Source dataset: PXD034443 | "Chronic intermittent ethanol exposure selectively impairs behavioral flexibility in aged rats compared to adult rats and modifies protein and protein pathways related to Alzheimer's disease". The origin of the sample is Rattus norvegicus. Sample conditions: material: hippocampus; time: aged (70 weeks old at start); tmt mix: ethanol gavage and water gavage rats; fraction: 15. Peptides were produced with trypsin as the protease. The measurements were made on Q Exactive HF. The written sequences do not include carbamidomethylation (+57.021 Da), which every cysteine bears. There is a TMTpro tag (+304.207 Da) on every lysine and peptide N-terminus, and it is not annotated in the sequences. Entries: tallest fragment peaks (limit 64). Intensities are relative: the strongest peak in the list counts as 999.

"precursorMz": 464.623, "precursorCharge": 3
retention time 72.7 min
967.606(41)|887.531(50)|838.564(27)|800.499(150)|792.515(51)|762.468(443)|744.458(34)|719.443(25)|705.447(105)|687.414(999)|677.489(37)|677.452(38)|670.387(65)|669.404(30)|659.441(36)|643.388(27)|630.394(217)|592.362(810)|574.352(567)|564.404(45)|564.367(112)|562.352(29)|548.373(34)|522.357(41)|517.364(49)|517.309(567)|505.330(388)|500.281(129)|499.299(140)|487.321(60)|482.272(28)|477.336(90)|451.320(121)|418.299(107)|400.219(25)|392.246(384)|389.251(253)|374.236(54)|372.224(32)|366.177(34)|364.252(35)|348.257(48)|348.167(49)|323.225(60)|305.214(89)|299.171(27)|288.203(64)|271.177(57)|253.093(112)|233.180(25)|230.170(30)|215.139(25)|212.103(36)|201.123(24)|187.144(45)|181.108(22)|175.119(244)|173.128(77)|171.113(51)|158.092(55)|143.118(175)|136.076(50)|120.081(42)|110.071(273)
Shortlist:
1) SLSLGLQTLR - 0.99
PTMs: only the fixed ones
Molecular formula: C55[13C]7H111N15[15N]2O18
Share of listed intensity explained: 81%
Bond coverage: 9 of 9
Species: Rattus norvegicus
Assigned peaks: y6 (687.414), b3 (592.362), y4 (517.309), b3-H2O (574.352), b5 (762.468), b2 (505.330), b1 (392.246), y3 (389.251), y1 (175.119), y5 (630.394), int. LG-CO (143.118), y7 (800.499), y4-H2O (499.299), y4-NH3 (500.281), a3 (564.367), b4 (705.447), a2 (477.336), cleaved tag (305.214), int. LS-CO (173.128), y6-NH3 (670.387), y2 (288.203), b2-H2O (487.321), y2-NH3 (271.177), y1-NH3 (158.092), int. LG (171.113), y8 (887.531), int. TL-CO (187.144), a4 (677.452), a1 (364.252), b5-H2O (744.458), y3-NH3 (372.224), y6-H2O (669.404), int. GLQ (299.171), int. TL (215.139), int. GLQT (400.219), int. LS (201.123)